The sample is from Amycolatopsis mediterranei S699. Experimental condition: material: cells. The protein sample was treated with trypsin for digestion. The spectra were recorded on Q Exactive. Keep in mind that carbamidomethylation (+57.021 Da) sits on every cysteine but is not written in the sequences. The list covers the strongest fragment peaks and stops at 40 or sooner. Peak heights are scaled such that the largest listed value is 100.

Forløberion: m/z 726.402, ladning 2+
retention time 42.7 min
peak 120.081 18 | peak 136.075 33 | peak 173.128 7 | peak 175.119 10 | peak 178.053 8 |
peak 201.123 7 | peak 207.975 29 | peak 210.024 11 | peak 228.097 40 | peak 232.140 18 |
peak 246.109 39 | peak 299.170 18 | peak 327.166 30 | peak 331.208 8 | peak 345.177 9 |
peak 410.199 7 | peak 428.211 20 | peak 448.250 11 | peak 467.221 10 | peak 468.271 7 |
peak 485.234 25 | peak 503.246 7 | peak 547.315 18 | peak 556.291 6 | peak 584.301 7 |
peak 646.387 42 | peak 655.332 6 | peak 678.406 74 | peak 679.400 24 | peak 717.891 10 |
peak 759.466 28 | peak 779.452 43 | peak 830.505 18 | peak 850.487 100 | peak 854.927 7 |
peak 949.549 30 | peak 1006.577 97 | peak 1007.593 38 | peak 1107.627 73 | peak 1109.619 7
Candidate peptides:
1) SGTVTGVATPLHVGR - 99%
Elemental formula: C62H106N20O20; Calculated mass: 1450.7892 Da; Explained intensity: 66%; Protein: Aromatic compounds degradation protein paaI (RAM_31465, A0A9R0P1V0); Position in protein: 99-113; Species: Amycolatopsis mediterranei
Assignments:
ion	m/z
internal TV-CO	173.128
y1	175.119
internal TV	201.123
b3-H2O	228.097
y2	232.140
b3	246.109
b4-H2O	327.166
y3	331.208
b4	345.177
b5-H2O	428.211
y4	468.271
b6-H2O	485.234
b6	503.246
b7-H2O	584.301
y6	678.406
precursor-NH3^2	717.891
y7	779.452
y8	850.487
y9	949.549
y10	1006.577
y11	1107.627